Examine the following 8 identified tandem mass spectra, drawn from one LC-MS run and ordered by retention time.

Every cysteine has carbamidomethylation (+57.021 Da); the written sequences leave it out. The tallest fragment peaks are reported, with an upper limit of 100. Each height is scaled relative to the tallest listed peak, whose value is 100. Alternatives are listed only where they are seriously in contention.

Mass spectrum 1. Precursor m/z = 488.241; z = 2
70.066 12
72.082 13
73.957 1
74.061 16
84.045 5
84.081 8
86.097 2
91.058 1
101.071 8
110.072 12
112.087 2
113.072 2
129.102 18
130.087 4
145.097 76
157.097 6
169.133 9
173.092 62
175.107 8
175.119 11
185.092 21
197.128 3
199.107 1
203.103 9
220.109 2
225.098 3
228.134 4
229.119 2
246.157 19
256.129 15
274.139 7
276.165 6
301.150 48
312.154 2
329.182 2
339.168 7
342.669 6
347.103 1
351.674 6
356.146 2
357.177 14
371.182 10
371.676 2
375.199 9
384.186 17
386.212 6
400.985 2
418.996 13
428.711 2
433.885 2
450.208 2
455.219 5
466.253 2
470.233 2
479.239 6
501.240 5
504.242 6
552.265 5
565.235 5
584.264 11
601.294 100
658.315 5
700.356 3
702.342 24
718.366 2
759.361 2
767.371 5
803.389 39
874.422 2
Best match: TATTPEEAR, confident
Chemical formula: C39H66N12O17; Theoretical neutral mass: 974.4669 Da; Backbone bonds with an ion: 8 of 8; Organism: Frankia alni; Observed mass: 974.467 Da; Order not fixed by the main ion series: none
Peak labels: 70.07 [imm. P], 74.06 [a1], 84.05 [imm. E-H2O], 112.09 [imm. R-NH3], 145.10 [a2], 173.09 [b2], 175.11 [internal TT-CO], 175.12 [y1], 185.09 [internal TT-H2O], 199.11 [internal TP], 203.10 [internal TT], 246.16 [y2], 256.13 [b3-H2O], 274.14 [b3], 301.15 [y5 2+], 342.67 [y6-H2O 2+], 351.67 [y6 2+], 356.15 [internal PEE], 357.18 [b4-H2O], 375.20 [y3], 428.71 [y8-H2O 2+], 479.24 [precursor-H2O 2+], 504.24 [y4], 584.26 [y5-NH3], 702.34 [y6], 803.39 [y7], 874.42 [y8]

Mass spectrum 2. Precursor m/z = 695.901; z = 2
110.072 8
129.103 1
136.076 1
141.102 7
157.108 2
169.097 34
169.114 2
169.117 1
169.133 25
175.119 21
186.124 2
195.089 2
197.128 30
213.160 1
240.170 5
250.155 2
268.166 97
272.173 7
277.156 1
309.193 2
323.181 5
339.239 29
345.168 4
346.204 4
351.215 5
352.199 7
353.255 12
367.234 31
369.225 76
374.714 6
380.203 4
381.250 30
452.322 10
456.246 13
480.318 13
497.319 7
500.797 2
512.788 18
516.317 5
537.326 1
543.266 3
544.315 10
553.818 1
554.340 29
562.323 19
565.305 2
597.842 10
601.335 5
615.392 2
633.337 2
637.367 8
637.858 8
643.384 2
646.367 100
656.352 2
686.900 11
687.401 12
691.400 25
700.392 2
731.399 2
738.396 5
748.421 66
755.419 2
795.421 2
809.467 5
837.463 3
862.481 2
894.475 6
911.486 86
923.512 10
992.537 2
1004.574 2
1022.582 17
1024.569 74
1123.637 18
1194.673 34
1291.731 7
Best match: VPAVLYGHGKPPR, confident
Chemical formula: C65H103N19O15; Theoretical neutral mass: 1389.7881 Da; Backbone bonds with an ion: 12 of 12; Organism: Frankia alni; Observed mass: 1389.787 Da; Order not fixed by the main ion series: none
Peak labels: 110.07 [imm. H], 136.08 [imm. Y], 141.10 [internal PA-CO], 157.11 [y1-H2O], 169.10 [internal PA], 169.13 [a2], 175.12 [y1], 186.12 [internal GK], 195.09 [internal GH], 197.13 [b2], 213.16 [internal VL], 240.17 [a3], 250.16 [b3-H2O], 268.17 [b3], 272.17 [y2], 277.16 [internal LY], 323.18 [internal HGK], 339.24 [a4], 346.20 [y6 2+], 351.22 [y3-H2O], 352.20 [y3-NH3], 367.23 [b4], 369.23 [y3], 374.71 [y7 2+], 380.20 [internal GHGK], 381.25 [internal PAVL], 452.32 [a5], 456.25 [y8 2+], 480.32 [b5], 497.32 [y4], 512.79 [y9 2+], 544.32 [internal PAVLY], 554.34 [y5], 562.32 [y10 2+], 597.84 [y11 2+], 601.34 [internal PAVLYG], 637.86 [y12-NH3 2+], 643.38 [b6], 646.37 [y12 2+], 686.90 [precursor-H2O 2+], 687.40 [precursor-H2O 2+ isotope], 691.40 [y6], 731.40 [y7-NH3], 748.42 [y7], 809.47 [a8], 837.46 [b8], 894.48 [b9], 911.49 [y8], 1004.57 [b10-H2O], 1022.58 [b10], 1024.57 [y9], 1123.64 [y10], 1194.67 [y11], 1291.73 [y12]

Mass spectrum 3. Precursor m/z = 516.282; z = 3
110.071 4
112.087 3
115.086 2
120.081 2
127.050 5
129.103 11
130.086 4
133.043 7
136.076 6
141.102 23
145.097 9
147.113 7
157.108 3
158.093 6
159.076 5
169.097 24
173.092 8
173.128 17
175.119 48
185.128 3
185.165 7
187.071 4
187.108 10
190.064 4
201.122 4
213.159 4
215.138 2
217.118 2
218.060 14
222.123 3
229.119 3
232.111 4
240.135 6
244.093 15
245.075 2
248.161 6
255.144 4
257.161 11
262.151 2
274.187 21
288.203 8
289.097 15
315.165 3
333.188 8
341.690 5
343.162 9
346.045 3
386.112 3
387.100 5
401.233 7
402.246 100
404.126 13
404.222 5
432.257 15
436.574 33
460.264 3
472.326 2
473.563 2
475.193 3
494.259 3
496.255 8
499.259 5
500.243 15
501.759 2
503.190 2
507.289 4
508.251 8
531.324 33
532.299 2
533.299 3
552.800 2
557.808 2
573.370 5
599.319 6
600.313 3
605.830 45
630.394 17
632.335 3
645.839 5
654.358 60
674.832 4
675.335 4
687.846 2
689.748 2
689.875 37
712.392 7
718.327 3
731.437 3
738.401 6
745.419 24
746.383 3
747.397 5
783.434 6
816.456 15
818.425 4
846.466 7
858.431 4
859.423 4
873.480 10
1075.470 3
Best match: APAPPVRPESSSVPR, confident
Chemical formula: C67H111N21O21; Theoretical neutral mass: 1545.8263 Da; Backbone bonds with an ion: 7 of 14; Organism: Frankia alni; Observed mass: 1545.824 Da; Order not fixed by the main ion series: P5-R7, P8-E9, S10-P14
Peak labels: 112.09 [imm. R-NH3], 141.10 [a2], 157.11 [y1-H2O], 158.09 [y1-NH3], 169.10 [b2], 175.12 [y1], 222.12 [b3-H2O], 240.14 [b3], 255.14 [y2-NH3], 436.57 [y12 3+], 499.26 [y9-NH3 2+], 605.83 [y11 2+], 632.34 [y6], 645.84 [y12-NH3 2+], 654.36 [y12 2+], 689.88 [y13 2+], 738.40 [y14 2+], 858.43 [y8]
Another precursor seems to contribute: CGADVVVASR, 2+, precursor 517.26. Ions: 218.06 [b2], 262.15 [y2], 289.10 [b3], 333.19 [y3], 404.13 [b4], 432.26 [y4], 503.19 [b5], 531.32 [y5], 630.39 [y6], 745.42 [y7], 816.46 [y8], 873.48 [y9]

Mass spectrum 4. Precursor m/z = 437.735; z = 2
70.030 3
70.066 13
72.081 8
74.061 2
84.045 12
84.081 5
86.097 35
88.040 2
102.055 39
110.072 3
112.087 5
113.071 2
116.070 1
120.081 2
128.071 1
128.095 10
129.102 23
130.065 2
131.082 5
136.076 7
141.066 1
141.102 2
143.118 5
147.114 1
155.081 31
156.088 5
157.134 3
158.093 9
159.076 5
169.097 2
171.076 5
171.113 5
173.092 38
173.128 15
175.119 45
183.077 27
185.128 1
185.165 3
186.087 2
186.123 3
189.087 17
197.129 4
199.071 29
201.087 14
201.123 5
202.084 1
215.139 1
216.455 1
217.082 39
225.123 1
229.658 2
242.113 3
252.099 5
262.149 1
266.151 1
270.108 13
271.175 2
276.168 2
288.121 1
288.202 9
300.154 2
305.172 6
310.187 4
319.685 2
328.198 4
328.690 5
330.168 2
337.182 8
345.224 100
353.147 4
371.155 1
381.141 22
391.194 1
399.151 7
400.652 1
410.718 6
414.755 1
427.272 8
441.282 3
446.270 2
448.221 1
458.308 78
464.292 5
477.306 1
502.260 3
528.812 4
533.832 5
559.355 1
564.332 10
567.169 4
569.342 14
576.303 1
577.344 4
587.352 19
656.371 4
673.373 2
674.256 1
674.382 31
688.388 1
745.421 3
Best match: EASELGLR, confident
Chemical formula: C36H63N11O14; Theoretical neutral mass: 873.4556 Da; Backbone bonds with an ion: 7 of 7; Organism: Frankia alni; Observed mass: 873.455 Da; Order not fixed by the main ion series: none
Peak labels: 84.05 [imm. E-H2O], 86.10 [imm. L/I], 102.06 [a1], 112.09 [imm. R-NH3], 131.08 [internal AS-CO], 141.07 [internal AS-H2O], 143.12 [internal LG-CO], 158.09 [y1-NH3], 159.08 [internal AS], 171.11 [internal LG], 173.09 [a2], 175.12 [y1], 183.08 [b2-H2O], 189.09 [internal SE-CO], 199.07 [internal SE-H2O], 201.09 [b2], 217.08 [internal SE], 229.66 [y4 2+], 270.11 [b3-H2O], 271.18 [y2-NH3], 288.12 [b3], 288.20 [y2], 300.15 [internal ELG], 328.20 [y3-NH3], 328.69 [y6-H2O 2+], 330.17 [internal SEL], 345.22 [y3], 399.15 [b4-H2O], 441.28 [y4-NH3], 458.31 [y4], 569.34 [y5-H2O], 587.35 [y5], 656.37 [y6-H2O], 674.38 [y6], 745.42 [y7]

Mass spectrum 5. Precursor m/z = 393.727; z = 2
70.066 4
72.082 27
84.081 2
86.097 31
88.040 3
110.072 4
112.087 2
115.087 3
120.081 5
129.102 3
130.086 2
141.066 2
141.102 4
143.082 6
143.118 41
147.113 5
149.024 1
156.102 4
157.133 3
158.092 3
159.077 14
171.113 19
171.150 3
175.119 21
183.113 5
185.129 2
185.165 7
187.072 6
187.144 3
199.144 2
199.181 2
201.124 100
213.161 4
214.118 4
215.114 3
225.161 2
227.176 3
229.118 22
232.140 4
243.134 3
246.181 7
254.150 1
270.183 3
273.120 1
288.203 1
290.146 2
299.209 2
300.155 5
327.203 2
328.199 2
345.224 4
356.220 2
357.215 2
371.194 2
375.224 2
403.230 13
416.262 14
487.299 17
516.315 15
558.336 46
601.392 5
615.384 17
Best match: DIAAAIGR, confident
Chemical formula: C33H59N11O11; Theoretical neutral mass: 785.4396 Da; Backbone bonds with an ion: 6 of 7; Organism: Frankia alni; Observed mass: 785.439 Da; Order not fixed by the main ion series: D1-I2
Peak labels: 86.10 [imm. L/I], 88.04 [a1], 112.09 [imm. R-NH3], 115.09 [internal AA-CO], 143.08 [internal AA], 157.13 [internal IA-CO], 158.09 [y1-NH3], 175.12 [y1], 185.13 [internal IA], 201.12 [a2], 214.12 [internal AAA], 215.11 [y2-NH3], 229.12 [b2], 232.14 [y2], 300.16 [b3], 327.20 [internal IAAA], 328.20 [y3-NH3], 345.22 [y3], 371.19 [b4], 416.26 [y4], 487.30 [y5], 558.34 [y6]
Another precursor seems to contribute: AVVLLDR, 2+, precursor 393.25. Ions: 171.11 [b2], 270.18 [b3], 290.15 [y2], 403.23 [y3], 516.32 [y4], 615.38 [y5]

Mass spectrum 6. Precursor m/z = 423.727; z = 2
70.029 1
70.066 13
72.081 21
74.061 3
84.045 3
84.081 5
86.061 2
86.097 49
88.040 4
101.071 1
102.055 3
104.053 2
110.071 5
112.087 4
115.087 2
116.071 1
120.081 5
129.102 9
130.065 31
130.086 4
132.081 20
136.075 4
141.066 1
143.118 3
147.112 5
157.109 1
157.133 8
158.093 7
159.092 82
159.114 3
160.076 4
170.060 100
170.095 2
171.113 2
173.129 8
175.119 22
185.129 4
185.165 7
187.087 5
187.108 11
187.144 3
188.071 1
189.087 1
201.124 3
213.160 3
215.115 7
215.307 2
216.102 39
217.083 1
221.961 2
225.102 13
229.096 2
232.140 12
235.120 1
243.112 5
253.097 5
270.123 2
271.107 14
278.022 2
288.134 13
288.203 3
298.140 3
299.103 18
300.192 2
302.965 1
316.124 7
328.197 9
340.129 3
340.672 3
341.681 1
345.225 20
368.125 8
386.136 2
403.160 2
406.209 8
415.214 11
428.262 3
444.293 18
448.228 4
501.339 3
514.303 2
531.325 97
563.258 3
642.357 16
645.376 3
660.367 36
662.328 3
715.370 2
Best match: WESVLGR, confident
Chemical formula: C38H59N11O11; Theoretical neutral mass: 845.4396 Da; Backbone bonds with an ion: 6 of 6; Organism: Frankia alni; Observed mass: 845.439 Da; Order not fixed by the main ion series: none
Peak labels: 72.08 [imm. V], 84.05 [imm. E-H2O], 86.10 [imm. L/I], 102.06 [imm. E], 112.09 [imm. R-NH3], 143.12 [internal LG-CO], 157.11 [y1-H2O], 158.09 [y1-NH3], 159.09 [imm. W], 159.11 [internal SV-CO], 171.11 [internal LG], 175.12 [y1], 185.17 [internal VL-CO], 187.11 [internal SV], 189.09 [internal ES-CO], 213.16 [internal VL], 215.12 [y2-NH3], 217.08 [internal ES], 232.14 [y2], 288.13 [a2], 300.19 [internal SVL], 328.20 [y3-NH3], 345.23 [y3], 403.16 [b3], 415.21 [precursor-NH3 2+], 444.29 [y4], 514.30 [y5-NH3], 531.33 [y5], 642.36 [y6-H2O], 660.37 [y6]

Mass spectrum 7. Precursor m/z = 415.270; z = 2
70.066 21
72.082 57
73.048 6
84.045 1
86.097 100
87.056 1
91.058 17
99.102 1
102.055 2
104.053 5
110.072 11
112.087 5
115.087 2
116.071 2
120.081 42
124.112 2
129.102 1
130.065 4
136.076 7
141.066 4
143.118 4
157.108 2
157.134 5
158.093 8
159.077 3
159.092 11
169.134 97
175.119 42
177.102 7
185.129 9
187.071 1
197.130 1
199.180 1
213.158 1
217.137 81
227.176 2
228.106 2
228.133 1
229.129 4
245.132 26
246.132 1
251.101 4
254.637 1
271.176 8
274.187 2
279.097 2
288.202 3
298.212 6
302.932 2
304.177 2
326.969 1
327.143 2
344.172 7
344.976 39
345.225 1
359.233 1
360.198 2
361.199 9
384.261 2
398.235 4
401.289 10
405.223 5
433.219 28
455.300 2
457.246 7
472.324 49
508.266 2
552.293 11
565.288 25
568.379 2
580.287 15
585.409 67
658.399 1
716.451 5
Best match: LMIALLR, confident
Chemical formula: C38H72N10O8S; Theoretical neutral mass: 828.5255 Da; Backbone bonds with an ion: 6 of 6; Organism: Frankia alni; Observed mass: 828.525 Da; Order not fixed by the main ion series: none
Peak labels: 86.10 [imm. L/I], 104.05 [imm. M], 112.09 [imm. R-NH3], 157.11 [y1-H2O], 157.13 [internal IA-CO], 158.09 [y1-NH3], 175.12 [y1], 185.13 [internal IA], 199.18 [internal LL-CO], 217.14 [a2], 227.18 [internal LL], 245.13 [b2], 271.18 [y2-NH3], 288.20 [y2], 298.21 [internal IAL], 384.26 [y3-NH3], 401.29 [y3], 455.30 [y4-NH3], 472.32 [y4], 568.38 [y5-NH3], 585.41 [y5], 716.45 [y6]

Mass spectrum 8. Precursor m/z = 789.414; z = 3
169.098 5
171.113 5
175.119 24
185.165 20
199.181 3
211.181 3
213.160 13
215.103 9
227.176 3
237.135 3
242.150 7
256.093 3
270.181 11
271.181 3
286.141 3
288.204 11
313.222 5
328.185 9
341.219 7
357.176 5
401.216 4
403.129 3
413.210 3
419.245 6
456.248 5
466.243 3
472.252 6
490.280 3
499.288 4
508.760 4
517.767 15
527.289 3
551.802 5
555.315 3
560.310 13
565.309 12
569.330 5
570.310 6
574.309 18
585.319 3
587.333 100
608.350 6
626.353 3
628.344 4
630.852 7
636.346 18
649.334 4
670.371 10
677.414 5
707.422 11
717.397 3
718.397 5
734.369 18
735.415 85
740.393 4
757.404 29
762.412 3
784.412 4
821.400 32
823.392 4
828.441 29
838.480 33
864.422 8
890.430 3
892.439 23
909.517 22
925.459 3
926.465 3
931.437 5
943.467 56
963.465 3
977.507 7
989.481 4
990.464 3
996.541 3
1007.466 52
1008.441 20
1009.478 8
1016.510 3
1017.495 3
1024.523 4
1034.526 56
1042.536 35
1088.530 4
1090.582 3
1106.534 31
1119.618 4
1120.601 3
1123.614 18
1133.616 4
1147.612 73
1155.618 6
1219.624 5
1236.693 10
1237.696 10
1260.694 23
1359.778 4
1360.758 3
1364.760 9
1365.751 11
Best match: GITNLHVPSDIIVDASM[+15.9949]PAMIR, confident
Chemical formula: C102H172N28O32S2; Theoretical neutral mass: 2365.2134 Da; Backbone bonds with an ion: 16 of 21; Organism: Frankia alni; Observed mass: 2365.220 Da; Order not fixed by the main ion series: G1-I2, T3-L5, P8-D10
Peak labels: 169.10 [internal PA], 171.11 [b2], 175.12 [y1], 185.17 [internal IV-CO], 199.18 [internal II-CO], 213.16 [internal IV], 215.10 [internal VD], 227.18 [internal II], 237.14 [internal HV], 286.14 [internal VDA], 288.20 [y2], 328.19 [internal IVD], 419.25 [y3], 466.24 [internal TNLH], 490.28 [y4], 499.29 [b5], 508.76 [b10-H2O 2+], 517.77 [b10 2+], 565.31 [b11-H2O 2+], 570.31 [y5-NH3], 574.31 [b11 2+], 587.33 [y5], 608.35 [a6], 630.85 [b12 2+], 636.35 [b6], 670.37 [y6-CH4SO], 707.42 [a7], 734.37 [y6], 735.42 [b7], 757.40 [y7-CH4SO], 821.40 [y7], 828.44 [y8-CH4SO], 892.44 [y8], 943.47 [y9-CH4SO], 1007.47 [y9], 1016.51 [b10-H2O], 1017.50 [b10-NH3], 1034.53 [b10], 1042.54 [y10-CH4SO], 1088.53 [y10-H2O], 1106.53 [y10], 1119.62 [a11], 1147.61 [b11], 1155.62 [y11-CH4SO], 1219.62 [y11], 1260.69 [b12]

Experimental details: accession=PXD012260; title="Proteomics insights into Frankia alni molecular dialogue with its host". Sampled organism(s): Frankia alni ACN14a. Sample details: strain: ACN14a. enzyme=trypsin. Recorded on Q Exactive.